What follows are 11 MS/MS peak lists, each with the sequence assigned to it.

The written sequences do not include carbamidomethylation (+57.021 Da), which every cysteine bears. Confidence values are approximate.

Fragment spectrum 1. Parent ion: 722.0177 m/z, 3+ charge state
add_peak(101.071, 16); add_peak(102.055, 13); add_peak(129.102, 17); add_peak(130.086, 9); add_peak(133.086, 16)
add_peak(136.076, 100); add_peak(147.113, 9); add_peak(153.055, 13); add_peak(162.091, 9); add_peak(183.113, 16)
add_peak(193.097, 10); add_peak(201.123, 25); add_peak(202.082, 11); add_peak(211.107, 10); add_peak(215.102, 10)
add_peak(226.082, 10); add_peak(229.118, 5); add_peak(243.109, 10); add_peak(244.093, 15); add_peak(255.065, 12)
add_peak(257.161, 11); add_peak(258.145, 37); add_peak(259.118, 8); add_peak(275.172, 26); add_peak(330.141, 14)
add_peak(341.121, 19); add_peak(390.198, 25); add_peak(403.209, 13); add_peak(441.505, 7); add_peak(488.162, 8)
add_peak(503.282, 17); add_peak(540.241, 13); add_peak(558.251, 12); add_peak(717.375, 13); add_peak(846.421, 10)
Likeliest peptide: EVSNQIAGYLNEEDVLDQK
ID confidence: 0.90
Explained intensity: 79%
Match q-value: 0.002
Precursor neutral mass: 2163.031 Da
Residues the ladder does not order: E1-V2, S3-Q5, I6-E12, D14-V15
Fragment matches: 101.071 = imm. Q | 102.055 = a1 | 129.102 = y1-H2O | 130.086 = y1-NH3 | 136.076 = imm. Y | 147.113 = y1 | 201.123 = a2 | 202.082 = internal SN | 211.107 = b2-H2O | 215.102 = internal DV | 226.082 = internal NE-H2O | 229.118 = b2 | 243.109 = internal NQ | 244.093 = internal NE | 257.161 = y2-H2O | 258.145 = y2-NH3 | 275.172 = y2 | 330.141 = internal SNQ | 390.198 = y3 | 488.162 = internal NEED | 503.282 = y4 | 540.241 = b5-H2O | 558.251 = b5 | 717.375 = y6 | 846.421 = y7

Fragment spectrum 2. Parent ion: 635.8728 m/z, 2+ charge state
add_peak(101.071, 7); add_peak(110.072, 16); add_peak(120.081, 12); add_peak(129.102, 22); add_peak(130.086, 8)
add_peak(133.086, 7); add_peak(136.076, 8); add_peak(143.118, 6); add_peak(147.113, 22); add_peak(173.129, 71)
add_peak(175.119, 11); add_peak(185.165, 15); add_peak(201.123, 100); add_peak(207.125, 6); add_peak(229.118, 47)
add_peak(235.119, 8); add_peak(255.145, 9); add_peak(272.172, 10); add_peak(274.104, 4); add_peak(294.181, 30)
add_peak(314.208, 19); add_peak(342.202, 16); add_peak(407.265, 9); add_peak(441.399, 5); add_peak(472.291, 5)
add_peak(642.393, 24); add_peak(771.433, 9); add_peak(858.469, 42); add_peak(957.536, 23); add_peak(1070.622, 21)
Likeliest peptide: TVLVSEGIVTPR
ID confidence: 0.99
Explained intensity: 59%
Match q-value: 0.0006
Precursor neutral mass: 1269.731 Da
Residues the ladder does not order: T1-V2, G7-I8, V9-T10
Fragment matches: 173.129 = a2 | 175.119 = y1 | 201.123 = b2 | 255.145 = y2-NH3 | 272.172 = y2 | 274.104 = internal SEG | 314.208 = b3 | 472.291 = y4 | 642.393 = y6 | 771.433 = y7 | 858.469 = y8 | 957.536 = y9 | 1070.622 = y10

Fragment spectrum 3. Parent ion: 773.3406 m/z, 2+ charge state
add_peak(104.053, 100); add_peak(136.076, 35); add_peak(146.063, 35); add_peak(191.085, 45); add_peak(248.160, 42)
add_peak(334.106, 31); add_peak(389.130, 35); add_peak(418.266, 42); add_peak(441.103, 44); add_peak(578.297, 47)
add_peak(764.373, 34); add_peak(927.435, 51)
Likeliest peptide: MSDADVYWCGITK
ID confidence: 0.99
Explained intensity: 85%
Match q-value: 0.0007
Precursor neutral mass: 1544.667 Da
Residues the ladder does not order: M1-D3, A4-V6, G10-I11, T12-K13
Fragment matches: 104.053 = imm. M | 136.076 = imm. Y | 191.085 = a2 | 248.160 = y2 | 334.106 = b3 | 389.130 = internal SDAD | 418.266 = y4 | 578.297 = y5 | 764.373 = y6 | 927.435 = y7

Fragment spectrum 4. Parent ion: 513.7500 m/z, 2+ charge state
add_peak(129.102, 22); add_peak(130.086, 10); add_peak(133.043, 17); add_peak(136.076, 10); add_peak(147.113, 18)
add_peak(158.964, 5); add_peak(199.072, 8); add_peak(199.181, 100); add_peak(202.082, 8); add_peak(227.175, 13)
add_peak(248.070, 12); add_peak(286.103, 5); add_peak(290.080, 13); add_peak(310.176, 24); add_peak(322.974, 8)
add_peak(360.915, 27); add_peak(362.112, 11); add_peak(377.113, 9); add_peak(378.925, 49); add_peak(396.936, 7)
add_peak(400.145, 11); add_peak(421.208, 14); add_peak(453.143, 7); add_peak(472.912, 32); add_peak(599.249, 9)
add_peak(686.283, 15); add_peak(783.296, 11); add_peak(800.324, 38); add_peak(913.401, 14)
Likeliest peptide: LLNSCEYK
ID confidence: 0.99
Explained intensity: 71%
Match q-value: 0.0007
Precursor neutral mass: 1025.485 Da
Residues the ladder does not order: C5-E6
Fragment matches: 129.102 = y1-H2O | 130.086 = y1-NH3 | 133.043 = imm. C(cam) | 136.076 = imm. Y | 147.113 = y1 | 199.181 = a2 | 202.082 = internal NS | 227.175 = b2 | 248.070 = internal SC | 290.080 = internal CE | 310.176 = y2 | 362.112 = internal NSC | 377.113 = internal SCE | 421.208 = y3-H2O | 453.143 = internal CEY | 599.249 = y4 | 686.283 = y5 | 783.296 = y6-NH3 | 800.324 = y6 | 913.401 = y7

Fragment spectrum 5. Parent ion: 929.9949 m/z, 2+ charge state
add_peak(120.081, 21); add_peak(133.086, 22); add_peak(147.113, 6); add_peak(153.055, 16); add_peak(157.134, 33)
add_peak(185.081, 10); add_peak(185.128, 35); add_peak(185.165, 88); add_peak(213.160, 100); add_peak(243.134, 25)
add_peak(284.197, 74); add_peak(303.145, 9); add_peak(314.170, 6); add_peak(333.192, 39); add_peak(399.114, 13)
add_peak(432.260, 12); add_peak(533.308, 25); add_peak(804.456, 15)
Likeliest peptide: VIALEDGDLEATVTVWK
ID confidence: 0.90
Explained intensity: 84%
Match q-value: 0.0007
Precursor neutral mass: 1857.975 Da
Residues the ladder does not order: V1-I2, L4-E10, A11-V13
Fragment matches: 147.113 = y1 | 157.134 = internal IA-CO | 185.128 = internal IA | 185.165 = a2 | 213.160 = b2 | 243.134 = internal LE | 284.197 = b3 | 314.170 = internal ALE | 333.192 = y2 | 432.260 = y3 | 533.308 = y4 | 804.456 = y7

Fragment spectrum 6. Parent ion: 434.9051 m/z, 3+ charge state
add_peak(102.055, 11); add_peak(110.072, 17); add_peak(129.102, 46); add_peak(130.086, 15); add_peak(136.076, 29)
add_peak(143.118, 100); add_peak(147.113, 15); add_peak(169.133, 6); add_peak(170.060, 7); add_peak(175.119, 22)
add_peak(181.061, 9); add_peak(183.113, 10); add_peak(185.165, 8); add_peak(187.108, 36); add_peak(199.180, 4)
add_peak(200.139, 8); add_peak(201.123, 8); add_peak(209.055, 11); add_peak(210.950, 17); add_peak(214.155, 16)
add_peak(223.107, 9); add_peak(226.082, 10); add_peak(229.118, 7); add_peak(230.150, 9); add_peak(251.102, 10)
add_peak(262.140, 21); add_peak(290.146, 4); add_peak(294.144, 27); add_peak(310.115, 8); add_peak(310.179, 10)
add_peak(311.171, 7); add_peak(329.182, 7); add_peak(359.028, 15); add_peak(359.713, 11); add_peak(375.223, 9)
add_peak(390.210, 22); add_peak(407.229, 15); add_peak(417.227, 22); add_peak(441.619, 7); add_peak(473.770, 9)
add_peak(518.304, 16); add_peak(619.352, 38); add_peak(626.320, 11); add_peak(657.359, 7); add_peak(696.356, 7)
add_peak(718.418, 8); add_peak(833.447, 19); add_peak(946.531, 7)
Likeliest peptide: ENIIDVTKTNR
ID confidence: 0.99
Explained intensity: 28%
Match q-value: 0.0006
Precursor neutral mass: 1301.693 Da
Residues the ladder does not order: E1-I3, T9-N10
Fragment matches: 102.055 = a1 | 175.119 = y1 | 226.082 = b2-H2O | 310.179 = y5++ | 329.182 = a3 | 359.713 = y6++ | 390.210 = y3 | 417.227 = y7++ | 473.770 = y8++ | 518.304 = y4 | 619.352 = y5 | 718.418 = y6 | 833.447 = y7 | 946.531 = y8

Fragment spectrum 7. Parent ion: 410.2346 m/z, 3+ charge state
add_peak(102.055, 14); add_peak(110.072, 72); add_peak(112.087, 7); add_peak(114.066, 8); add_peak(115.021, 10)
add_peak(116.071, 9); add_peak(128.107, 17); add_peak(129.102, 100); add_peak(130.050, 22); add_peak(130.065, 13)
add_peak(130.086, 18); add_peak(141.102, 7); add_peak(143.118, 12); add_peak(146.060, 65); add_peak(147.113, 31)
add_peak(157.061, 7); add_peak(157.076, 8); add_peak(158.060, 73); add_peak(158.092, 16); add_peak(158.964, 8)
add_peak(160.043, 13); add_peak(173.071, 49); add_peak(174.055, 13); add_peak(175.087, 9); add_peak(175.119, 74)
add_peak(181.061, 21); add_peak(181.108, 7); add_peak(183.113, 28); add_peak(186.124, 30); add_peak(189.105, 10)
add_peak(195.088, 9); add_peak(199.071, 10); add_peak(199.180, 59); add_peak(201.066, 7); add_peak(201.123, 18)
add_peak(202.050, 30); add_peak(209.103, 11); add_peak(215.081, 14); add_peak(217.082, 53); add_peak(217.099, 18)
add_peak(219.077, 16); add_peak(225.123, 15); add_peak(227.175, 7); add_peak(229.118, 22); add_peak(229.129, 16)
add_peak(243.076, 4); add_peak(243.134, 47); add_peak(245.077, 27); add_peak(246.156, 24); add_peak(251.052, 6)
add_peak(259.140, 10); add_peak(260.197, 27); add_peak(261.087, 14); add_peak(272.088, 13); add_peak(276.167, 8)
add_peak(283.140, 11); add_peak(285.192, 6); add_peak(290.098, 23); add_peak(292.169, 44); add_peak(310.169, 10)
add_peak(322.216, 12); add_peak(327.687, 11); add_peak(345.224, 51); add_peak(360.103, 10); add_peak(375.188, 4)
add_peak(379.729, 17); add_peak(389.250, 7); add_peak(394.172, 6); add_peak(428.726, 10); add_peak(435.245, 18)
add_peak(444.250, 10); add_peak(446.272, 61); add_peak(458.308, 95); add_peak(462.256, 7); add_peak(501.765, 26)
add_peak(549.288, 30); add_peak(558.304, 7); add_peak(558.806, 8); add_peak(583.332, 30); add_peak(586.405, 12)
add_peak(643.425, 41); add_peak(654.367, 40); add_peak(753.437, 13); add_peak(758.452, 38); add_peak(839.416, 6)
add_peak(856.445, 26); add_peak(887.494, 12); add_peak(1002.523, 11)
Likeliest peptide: LLDEDGKIVAR
ID confidence: 0.99
Explained intensity: 30%
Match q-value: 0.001
Precursor neutral mass: 1227.682 Da
Residues the ladder does not order: none
Fragment matches: 102.055 = imm. E | 112.087 = imm. R-NH3 | 158.092 = y1-NH3 | 175.119 = y1 | 199.180 = a2 | 227.175 = b2 | 229.129 = y2-NH3 | 246.156 = y2 | 285.192 = y5-NH3++ | 322.216 = y6++ | 345.224 = y3 | 360.103 = internal DED | 379.729 = y7++ | 435.245 = y8-H2O++ | 444.250 = y8++ | 458.308 = y4 | 501.765 = y9++ | 558.304 = y10++ | 558.806 = y10++ 13C | 586.405 = y5 | 643.425 = y6 | 758.452 = y7 | 887.494 = y8 | 1002.523 = y9

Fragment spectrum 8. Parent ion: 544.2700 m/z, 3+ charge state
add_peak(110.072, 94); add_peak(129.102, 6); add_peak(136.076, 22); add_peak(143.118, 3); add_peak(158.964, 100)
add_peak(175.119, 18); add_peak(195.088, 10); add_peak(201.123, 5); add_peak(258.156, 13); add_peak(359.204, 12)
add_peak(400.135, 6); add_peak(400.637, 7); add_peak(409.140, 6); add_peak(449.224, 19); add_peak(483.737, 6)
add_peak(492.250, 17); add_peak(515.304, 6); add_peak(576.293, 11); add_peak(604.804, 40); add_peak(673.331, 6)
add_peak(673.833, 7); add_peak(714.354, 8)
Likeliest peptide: DGIHGGYSITDRPSR
ID confidence: 0.90
Explained intensity: 64%
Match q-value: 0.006
Precursor neutral mass: 1629.788 Da
Residues the ladder does not order: D1-I3, G6-D11, P13-S14
Fragment matches: 110.072 = imm. H | 136.076 = imm. Y | 175.119 = y1 | 195.088 = internal HG | 201.123 = internal SI | 258.156 = y4++ | 359.204 = y3 | 449.224 = y12+++ | 515.304 = y4 | 576.293 = y10++ | 604.804 = y11++ | 673.331 = y12++ | 673.833 = y12++ 13C | 714.354 = y6-NH3

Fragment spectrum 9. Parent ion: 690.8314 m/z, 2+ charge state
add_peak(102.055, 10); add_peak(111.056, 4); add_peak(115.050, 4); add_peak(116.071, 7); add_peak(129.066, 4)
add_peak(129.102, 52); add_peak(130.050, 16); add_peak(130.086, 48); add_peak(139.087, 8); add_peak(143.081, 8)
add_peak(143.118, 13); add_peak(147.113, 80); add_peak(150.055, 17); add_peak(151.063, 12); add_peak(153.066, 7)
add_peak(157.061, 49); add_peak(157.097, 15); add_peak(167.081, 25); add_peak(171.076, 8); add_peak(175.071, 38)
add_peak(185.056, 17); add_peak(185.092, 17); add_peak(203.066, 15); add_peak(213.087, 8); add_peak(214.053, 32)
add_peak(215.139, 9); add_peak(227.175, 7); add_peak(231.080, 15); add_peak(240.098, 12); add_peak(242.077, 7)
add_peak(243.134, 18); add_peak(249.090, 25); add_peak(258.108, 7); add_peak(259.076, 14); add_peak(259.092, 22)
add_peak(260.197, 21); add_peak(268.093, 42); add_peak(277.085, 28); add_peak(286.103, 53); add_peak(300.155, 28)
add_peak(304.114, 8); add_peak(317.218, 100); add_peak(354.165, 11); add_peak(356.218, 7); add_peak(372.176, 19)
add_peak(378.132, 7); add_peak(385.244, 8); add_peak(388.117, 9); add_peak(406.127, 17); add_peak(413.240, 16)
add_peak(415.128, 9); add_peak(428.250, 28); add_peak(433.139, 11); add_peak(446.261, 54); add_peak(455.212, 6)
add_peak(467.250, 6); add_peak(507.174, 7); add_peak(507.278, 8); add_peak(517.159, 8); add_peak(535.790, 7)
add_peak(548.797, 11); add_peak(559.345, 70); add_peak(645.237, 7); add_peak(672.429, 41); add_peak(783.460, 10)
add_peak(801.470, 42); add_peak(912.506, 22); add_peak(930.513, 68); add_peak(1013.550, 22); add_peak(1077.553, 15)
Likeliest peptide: DSTM[Oxidation]EEILEGLK
ID confidence: 0.99
Explained intensity: 74%
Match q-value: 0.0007
Precursor neutral mass: 1379.648 Da
Residues the ladder does not order: D1-S2
Fragment matches: 102.055 = imm. E | 129.102 = y1-H2O | 130.086 = y1-NH3 | 147.113 = y1 | 175.071 = a2 | 185.056 = b2-H2O | 203.066 = b2 | 215.139 = internal EI-CO | 227.175 = internal IL | 231.080 = internal TM[Oxidation]-H2O | 243.134 = internal EI | 249.090 = internal TM[Oxidation] | 259.076 = internal M[Oxidation]E-H2O | 259.092 = internal EE | 260.197 = y2 | 277.085 = internal M[Oxidation]E | 286.103 = b3-H2O | 300.155 = internal LEG | 304.114 = b3 | 317.218 = y3 | 354.165 = internal EEI-H2O | 356.218 = internal EIL | 372.176 = internal EEI | 378.132 = internal TM[Oxidation]E | 388.117 = internal M[Oxidation]EE-H2O | 406.127 = internal M[Oxidation]EE | 413.240 = internal ILEG | 428.250 = y4-H2O | 433.139 = b4-H2O | 446.261 = y4 | 507.174 = internal TM[Oxidation]EE | 559.345 = y5 | 645.237 = b6-CH4SO | 672.429 = y6 | 783.460 = y7-H2O | 801.470 = y7 | 912.506 = y8-H2O | 930.513 = y8 | 1013.550 = y9-CH4SO | 1077.553 = y9

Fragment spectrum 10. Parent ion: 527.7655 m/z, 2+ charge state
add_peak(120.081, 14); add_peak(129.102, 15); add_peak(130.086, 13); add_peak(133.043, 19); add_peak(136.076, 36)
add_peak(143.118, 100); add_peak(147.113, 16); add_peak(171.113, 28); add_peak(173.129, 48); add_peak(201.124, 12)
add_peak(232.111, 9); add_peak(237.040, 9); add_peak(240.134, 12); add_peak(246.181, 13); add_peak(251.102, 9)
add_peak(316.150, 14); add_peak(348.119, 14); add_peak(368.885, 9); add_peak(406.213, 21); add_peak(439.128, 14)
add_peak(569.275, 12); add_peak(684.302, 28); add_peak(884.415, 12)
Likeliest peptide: GLSIDYCVK
ID confidence: 0.99
Explained intensity: 86%
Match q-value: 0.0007
Precursor neutral mass: 1053.516 Da
Residues the ladder does not order: G1-L2, S3-I4
Fragment matches: 129.102 = y1-H2O | 130.086 = y1-NH3 | 133.043 = imm. C(cam) | 136.076 = imm. Y | 143.118 = a2 | 147.113 = y1 | 171.113 = b2 | 173.129 = internal LS-CO | 201.124 = internal LS | 240.134 = b3-H2O | 246.181 = y2 | 316.150 = internal SID | 406.213 = y3 | 439.128 = internal DYC | 569.275 = y4 | 684.302 = y5 | 884.415 = y7

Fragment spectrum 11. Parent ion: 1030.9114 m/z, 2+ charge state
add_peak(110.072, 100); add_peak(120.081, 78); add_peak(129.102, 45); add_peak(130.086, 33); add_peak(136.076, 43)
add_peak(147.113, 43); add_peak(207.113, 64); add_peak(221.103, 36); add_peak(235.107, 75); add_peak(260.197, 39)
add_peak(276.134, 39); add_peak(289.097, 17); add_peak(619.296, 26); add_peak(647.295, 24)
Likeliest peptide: AYFQHM[Oxidation]ECGDECQELK
ID confidence: 0.90
Explained intensity: 95%
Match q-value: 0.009
Precursor neutral mass: 2059.808 Da
Residues the ladder does not order: A1-Y2, F3-H5, M6-E14
Fragment matches: 110.072 = imm. H | 120.081 = imm. F | 129.102 = y1-H2O | 130.086 = y1-NH3 | 136.076 = imm. Y | 147.113 = y1 | 207.113 = a2 | 235.107 = b2 | 260.197 = y2 | 276.134 = internal FQ | 289.097 = internal CQ | 619.296 = a5 | 647.295 = b5

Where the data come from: The sample under study is from Rattus norvegicus. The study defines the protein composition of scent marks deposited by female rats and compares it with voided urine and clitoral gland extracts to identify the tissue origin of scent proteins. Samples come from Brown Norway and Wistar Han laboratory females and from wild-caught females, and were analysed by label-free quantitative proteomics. Scent marks, urine or clitoral gland extracts diluted in 25 mM ammonium bicarbonate, in-solution trypsin digestion; nanoLC C18 (50 cm) 3-40% acetonitrile gradient, Q Exactive or Q Exactive HF, DDA top-10 HCD, label-free quantification. Digested with trypsin.